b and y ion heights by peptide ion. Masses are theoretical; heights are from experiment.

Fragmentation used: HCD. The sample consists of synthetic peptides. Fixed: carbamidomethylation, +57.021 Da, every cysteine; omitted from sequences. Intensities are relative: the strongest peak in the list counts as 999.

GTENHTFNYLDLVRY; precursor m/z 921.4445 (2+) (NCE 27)
(1554.770; 50) y12
(1504.707; 100) b13
(1440.727; 160) y11
(1405.638; 70) b12
(1303.668; 889) y10
(1292.554; 240) b11
(1202.620; 769) y9
(1177.527; 140) b10
(1064.443; 120) b9
(1055.552; 470) y8
(941.509; 320) y7
(901.380; 180) b8
(892.934; 150) y14^2+
(842.410; 270) y13^2+
(830.908; 559) b14^2+
(787.337; 200) b7
(777.889; 659) y12^2+
(720.867; 759) y11^2+
(703.323; 30) b12^2+
(665.362; 390) y5
(646.781; 90) b11^2+
(640.269; 619) b6
(550.335; 999) y4
(539.221; 799) b5
(437.251; 210) y3
(402.162; 80) b4
(338.182; 490) y2
(288.119; 40) b3
(182.081; 60) y1
(159.076; 50) b2

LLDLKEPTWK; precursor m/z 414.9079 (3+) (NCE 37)
(1016.541; 40) y8
(901.514; 60) y7
(788.430; 290) y6
(660.335; 280) y5
(531.293; 999) y4
(508.774; 50) y8^2+
(451.261; 60) y7^2+
(434.240; 230) y3
(394.719; 140) y6^2+
(342.202; 150) b3
(333.192; 659) y2
(266.150; 60) y4^2+
(227.175; 140) b2
(147.113; 450) y1

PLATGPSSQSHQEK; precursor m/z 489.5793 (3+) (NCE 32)
(1185.549; 90) y11
(1084.502; 240) y10
(1027.480; 170) y9
(930.428; 230) y8
(843.396; 340) y7
(756.363; 200) y6
(685.339; 230) y13^2+
(660.813; 30) b13^2+
(628.797; 619) y12^2+
(628.305; 490) y5
(593.278; 589) y11^2+
(542.755; 999) y10^2+
(541.273; 220) y4
(514.244; 879) y9^2+
(465.717; 70) y8^2+
(440.250; 290) b5
(404.214; 180) y3
(383.229; 50) b4
(314.656; 40) y5^2+
(282.181; 250) b3
(276.155; 130) y2
(271.140; 30) y4^2+
(211.144; 619) b2
(147.113; 170) y1

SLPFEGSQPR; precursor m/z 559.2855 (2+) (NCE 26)
(917.448; 140) y8
(820.395; 60) y7
(673.326; 90) y6
(544.284; 60) y5
(459.227; 999) y8^2+
(272.172; 10) y2
(201.123; 40) b2

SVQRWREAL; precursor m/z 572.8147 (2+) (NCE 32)
(942.490; 609) b7
(813.448; 656) b6
(674.362; 999) y5
(657.347; 172) b5
(507.267; 390) b8^2+
(488.283; 187) y4
(479.764; 140) y7^2+
(471.749; 859) b7^2+
(407.228; 671) b6^2+
(315.166; 156) b3
(203.139; 281) y2
(187.108; 718) b2
(132.102; 297) y1

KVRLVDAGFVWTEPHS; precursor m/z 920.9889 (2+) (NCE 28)
(1501.816; 180) b13
(1372.774; 20) b12
(1271.726; 60) b11
(1245.553; 10) y11
(1130.526; 70) y10
(1085.647; 140) b10
(986.578; 60) b9
(868.468; 210) b15^2+
(855.400; 10) y7
(799.938; 40) b14^2+
(782.488; 20) b7
(756.331; 80) y6
(751.412; 60) b13^2+
(711.451; 270) b6
(686.890; 20) b12^2+
(636.367; 30) b11^2+
(596.424; 40) b5
(570.252; 90) y5
(543.327; 30) b10^2+
(493.793; 30) b9^2+
(469.204; 70) y4
(384.272; 20) b3
(340.162; 999) y3
(243.109; 200) y2

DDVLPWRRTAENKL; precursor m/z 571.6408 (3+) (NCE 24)
(791.410; 999) b13^2+
(741.931; 200) y12^2+
(727.363; 400) b12^2+
(692.396; 200) y11^2+
(670.341; 400) b11^2+
(635.854; 300) y10^2+
(570.301; 300) b9^2+
(374.240; 100) y3
(330.130; 200) b3
(231.061; 200) b2
(132.102; 300) y1

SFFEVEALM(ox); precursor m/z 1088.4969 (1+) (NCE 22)
(923.451; 739) b8
(854.396; 70) y7
(810.367; 999) b7
(739.330; 380) b6
(707.328; 50) y6
(610.287; 230) b5
(578.285; 110) y5
(511.219; 160) b4
(479.217; 250) y4
(382.176; 30) b3
(350.174; 70) y3
(279.137; 50) y2
(166.053; 60) y1

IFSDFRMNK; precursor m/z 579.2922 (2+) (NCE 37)
(1044.493; 509) y8
(897.425; 889) y7
(810.393; 210) y6
(695.366; 999) y5
(548.297; 70) y4
(522.750; 120) y8^2+
(506.239; 60) b8^2+
(449.218; 110) b7^2+
(405.700; 30) y6^2+
(392.196; 60) y3
(348.192; 40) b3
(261.160; 210) b2
(147.113; 509) y1

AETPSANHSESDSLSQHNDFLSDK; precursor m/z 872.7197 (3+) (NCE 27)
(1808.793; 23) y16
(1641.699; 23) b16
(1426.608; 46) b14
(1390.660; 46) y12
(1235.523; 93) b23^2+
(1226.492; 139) b12
(1208.536; 256) y22^2+
(1190.544; 186) y10
(1178.010; 23) b22^2+
(1158.012; 999) y21^2+
(1134.494; 70) b21^2+
(1109.486; 209) y20^2+
(1103.512; 70) y9
(1077.952; 70) b20^2+
(1065.970; 116) y19^2+
(1030.451; 256) y18^2+
(1004.417; 93) b19^2+
(975.453; 302) y8
(973.430; 186) y17^2+
(904.900; 256) y16^2+
(895.390; 46) b9
(889.882; 46) b17^2+
(861.384; 186) y15^2+
(838.394; 256) y7
(808.358; 46) b8
(796.863; 93) y14^2+
(724.351; 70) y6
(695.833; 325) y12^2+
(609.324; 163) y5
(595.775; 232) y10^2+
(557.257; 23) b6
(552.259; 23) y9^2+
(488.230; 163) y8^2+
(462.256; 70) y4
(349.172; 256) y3
(302.135; 372) b3
(262.140; 139) y2
(201.087; 883) b2
(147.113; 186) y1

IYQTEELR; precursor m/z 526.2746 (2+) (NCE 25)
(938.458; 280) y7
(775.394; 999) y6
(647.336; 619) y5
(546.288; 140) y4
(506.261; 30) b4
(469.733; 230) y7^2+
(417.246; 90) y3
(405.213; 170) b3
(388.201; 220) y6^2+
(288.203; 120) y2
(277.155; 549) b2
(175.119; 60) y1

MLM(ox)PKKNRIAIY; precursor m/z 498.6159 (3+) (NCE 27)
(1102.673; 50) y9
(877.525; 40) y7
(749.430; 40) y6
(681.900; 789) y11^2+
(656.883; 859) b11^2+
(625.358; 999) y10^2+
(600.341; 410) b10^2+
(564.823; 20) b9^2+
(551.840; 519) y9^2+
(508.281; 30) b8^2+
(503.314; 70) y8^2+
(439.266; 20) y7^2+
(392.167; 90) b3
(295.165; 60) y2
(245.132; 180) b2
(182.081; 699) y1

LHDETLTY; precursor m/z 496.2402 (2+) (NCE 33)
(810.399; 60) b7
(709.352; 260) b6
(596.267; 380) b5
(495.220; 130) b4
(405.703; 30) b7^2+
(366.177; 130) b3
(283.129; 420) y2
(251.150; 320) b2
(182.081; 999) y1

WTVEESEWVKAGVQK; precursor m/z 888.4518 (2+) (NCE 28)
(1488.769; 263) y13
(1389.701; 237) y12
(1260.658; 315) y11
(1131.616; 710) y10
(1044.584; 237) y9
(915.541; 579) y8
(795.412; 526) y14^2+
(744.888; 999) y13^2+
(729.462; 552) y7
(695.354; 184) y12^2+
(630.393; 710) y6
(502.298; 342) y5
(431.261; 210) y4
(288.134; 579) b2
(275.171; 237) y2
(147.113; 289) y1